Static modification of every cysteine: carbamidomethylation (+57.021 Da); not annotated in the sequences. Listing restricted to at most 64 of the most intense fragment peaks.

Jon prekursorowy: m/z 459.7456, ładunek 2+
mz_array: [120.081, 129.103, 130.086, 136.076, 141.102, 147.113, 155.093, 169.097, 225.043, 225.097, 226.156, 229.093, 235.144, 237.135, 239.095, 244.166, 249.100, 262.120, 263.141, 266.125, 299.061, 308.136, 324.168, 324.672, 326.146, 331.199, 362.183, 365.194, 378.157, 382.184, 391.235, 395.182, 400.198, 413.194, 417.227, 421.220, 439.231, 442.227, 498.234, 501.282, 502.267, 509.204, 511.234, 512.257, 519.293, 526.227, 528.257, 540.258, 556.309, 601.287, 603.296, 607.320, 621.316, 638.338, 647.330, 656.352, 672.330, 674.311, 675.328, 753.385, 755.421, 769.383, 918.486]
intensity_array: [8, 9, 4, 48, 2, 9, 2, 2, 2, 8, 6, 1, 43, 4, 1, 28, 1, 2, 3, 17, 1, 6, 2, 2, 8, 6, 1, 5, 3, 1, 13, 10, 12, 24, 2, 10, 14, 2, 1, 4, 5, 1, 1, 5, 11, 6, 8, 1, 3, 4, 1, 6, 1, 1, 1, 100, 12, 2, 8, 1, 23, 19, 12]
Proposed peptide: YVHQFPK
Estimated confidence: confident, 99%
Error: +0.8 ppm
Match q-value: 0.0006
What each peak is: 120.081 (Imm-F) | 129.103 (y(1)-H2O+) | 130.086 (y(1)-NH3+) | 136.076 (Imm-Y) | 147.113 (y(1)+) | 226.156 (y(2)-H2O+) | 235.144 (a(2)+) | 237.135 (internal VH) | 244.166 (y(2)+) | 263.141 (b(2)+) | 266.125 (internal HQ) | 365.194 (internal VHQ) | 382.184 (b(3)-H2O+) | 391.235 (y(3)+) | 400.198 (b(3)+) | 413.194 (internal HQF) | 501.282 (y(4)-H2O+) | 502.267 (y(4)-NH3+) | 511.234 (b(4)-NH3+) | 519.293 (y(4)+) | 528.257 (b(4)+) | 647.330 (a(5)+) | 656.352 (y(5)+) | 675.328 (b(5)+) | 755.421 (y(6)+) | 918.486 (precursor+)

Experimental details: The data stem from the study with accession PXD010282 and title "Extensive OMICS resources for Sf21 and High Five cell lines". Organisms in this study: Spodoptera frugiperda and Trichoplusia ni. Sample conditions: strain: High Five; material: cells; extract: tryptic peptides, high pH reversed-phase prefractionated; method: MaxQuant Andromeda peak list, HCD FTMS. Protein cleavage by trypsin. Fragment m/z values are singly charged equivalents where a charge could be assigned, and as recorded otherwise.